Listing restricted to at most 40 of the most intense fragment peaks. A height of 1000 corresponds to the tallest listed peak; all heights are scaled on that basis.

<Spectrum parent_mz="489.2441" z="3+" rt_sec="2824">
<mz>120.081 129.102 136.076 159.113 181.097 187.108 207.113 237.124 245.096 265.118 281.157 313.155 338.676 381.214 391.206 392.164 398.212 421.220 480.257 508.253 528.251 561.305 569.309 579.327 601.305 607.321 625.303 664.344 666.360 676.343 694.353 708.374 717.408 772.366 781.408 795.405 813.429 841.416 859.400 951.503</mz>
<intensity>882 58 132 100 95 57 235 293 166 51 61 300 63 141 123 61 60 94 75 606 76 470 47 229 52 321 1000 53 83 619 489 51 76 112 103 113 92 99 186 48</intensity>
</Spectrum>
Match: RTYSVSFPM(ox)FSK - very strong, 99%
Mods: oxidation on M9 | Chemical formula: C67H100N16O19S | Mass error: +2.3 ppm | Backbone bonds with an ion: 7 of 11 | Protein: Glutathione peroxidase 7 (GPX7, Q96SL4) | Organism: Homo sapiens
Fragment ions: 120.081 [F immonium], 129.102 [y1-H2O], 136.076 [Y immonium], 159.113 [internal SV-CO], 187.108 [internal SV], 237.124 [internal TY-CO], 245.096 [internal PM(ox)], 265.118 [internal TY], 281.157 [y5-CH4SO++], 313.155 [y5++], 338.676 [b6-H2O++], 381.214 [y3], 392.164 [internal FPM(ox)], 421.220 [b3], 480.257 [a4], 508.253 [b4], 528.251 [y4], 561.305 [y5-CH4SO], 579.327 [a5], 607.321 [b5], 625.303 [y5], 666.360 [a6], 676.343 [b6-H2O], 694.353 [b6], 708.374 [y6-CH4SO], 772.366 [y6], 795.405 [y7-CH4SO], 813.429 [a7], 841.416 [b7], 859.400 [y7]

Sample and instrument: The sample was obtained from Homo sapiens. The enzyme used for digestion was trypsin. Fragmentation | HCD.